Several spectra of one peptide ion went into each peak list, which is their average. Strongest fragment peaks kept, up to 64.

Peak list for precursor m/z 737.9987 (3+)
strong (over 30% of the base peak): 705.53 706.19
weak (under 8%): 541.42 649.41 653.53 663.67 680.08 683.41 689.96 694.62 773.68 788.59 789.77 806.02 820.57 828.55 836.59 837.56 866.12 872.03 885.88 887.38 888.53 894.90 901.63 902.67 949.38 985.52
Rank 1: KYEDIC[+57.0215]PTS[+79.9663]HNMDVPVVK (prob. 55%); KYEDIC[+57.0215]PT[+79.9663]SHNMDVPVVK (prob. 30%)
These differ only in where the modification sits.
Peak assignments for the leading candidate: 541.42 = y5 | 653.53 = y12-H3PO4++ | 705.53 = precursor-H3PO4+++ | 836.59 = b13++ | 888.53 = b7-H2O | 901.63 = y8

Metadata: The analysed material came from Plasmodium falciparum. Ion dissociation was performed by CID. MS2 resolution: low (0.5 m/z tolerance).